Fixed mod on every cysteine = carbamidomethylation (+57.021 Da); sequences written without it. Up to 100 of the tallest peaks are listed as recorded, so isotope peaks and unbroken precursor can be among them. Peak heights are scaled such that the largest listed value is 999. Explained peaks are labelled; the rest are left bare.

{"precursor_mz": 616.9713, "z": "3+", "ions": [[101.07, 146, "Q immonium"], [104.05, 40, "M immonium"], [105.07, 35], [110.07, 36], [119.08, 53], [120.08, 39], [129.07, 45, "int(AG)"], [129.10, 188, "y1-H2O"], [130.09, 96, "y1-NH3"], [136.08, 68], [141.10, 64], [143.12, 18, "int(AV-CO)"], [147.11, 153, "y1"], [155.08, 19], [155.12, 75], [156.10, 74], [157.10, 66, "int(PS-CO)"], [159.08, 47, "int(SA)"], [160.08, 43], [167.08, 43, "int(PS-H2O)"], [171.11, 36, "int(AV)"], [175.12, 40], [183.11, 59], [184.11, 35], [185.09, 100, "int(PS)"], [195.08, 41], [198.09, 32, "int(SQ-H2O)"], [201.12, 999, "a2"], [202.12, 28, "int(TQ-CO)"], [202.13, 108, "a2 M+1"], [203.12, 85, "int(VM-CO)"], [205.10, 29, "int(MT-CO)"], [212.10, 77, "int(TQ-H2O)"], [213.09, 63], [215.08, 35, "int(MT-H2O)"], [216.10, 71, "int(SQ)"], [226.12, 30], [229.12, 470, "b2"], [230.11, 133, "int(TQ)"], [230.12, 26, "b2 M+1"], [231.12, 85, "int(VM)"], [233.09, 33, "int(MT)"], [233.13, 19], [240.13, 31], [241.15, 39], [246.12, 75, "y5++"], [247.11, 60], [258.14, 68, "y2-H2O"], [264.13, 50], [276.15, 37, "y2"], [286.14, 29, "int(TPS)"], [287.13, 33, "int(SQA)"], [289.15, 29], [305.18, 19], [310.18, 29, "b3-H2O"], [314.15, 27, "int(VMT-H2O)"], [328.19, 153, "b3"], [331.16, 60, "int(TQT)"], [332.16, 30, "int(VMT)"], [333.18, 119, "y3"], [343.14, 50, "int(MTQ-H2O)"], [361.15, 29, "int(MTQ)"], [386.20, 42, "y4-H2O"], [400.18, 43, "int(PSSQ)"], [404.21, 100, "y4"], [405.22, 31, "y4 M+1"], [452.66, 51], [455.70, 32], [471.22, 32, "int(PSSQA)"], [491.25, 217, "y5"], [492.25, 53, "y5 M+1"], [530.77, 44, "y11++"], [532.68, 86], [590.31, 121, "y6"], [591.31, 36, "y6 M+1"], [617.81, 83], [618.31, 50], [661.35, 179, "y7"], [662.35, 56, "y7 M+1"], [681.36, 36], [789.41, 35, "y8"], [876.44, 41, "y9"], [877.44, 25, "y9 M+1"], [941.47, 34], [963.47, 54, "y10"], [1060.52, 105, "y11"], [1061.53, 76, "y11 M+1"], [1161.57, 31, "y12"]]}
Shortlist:
#1 DIVMTQTPSSQAVSAGEK 99%
Modified residues: none
Molecular formula: C76H129N21O30S
Monoisotopic mass: 1847.8935 Da
Explained intensity: 79%
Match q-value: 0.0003
Precursor neutral mass: 1847.892 Da
Termini: one end was not made by the enzyme
Stretches of unproven order: D1-I2, M4-Q6

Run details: The sample was sourced from Rattus norvegicus. The sample: method: nanoLC-MS/MS, data-dependent acquisition, label-free. Peptides were produced with trypsin as the protease.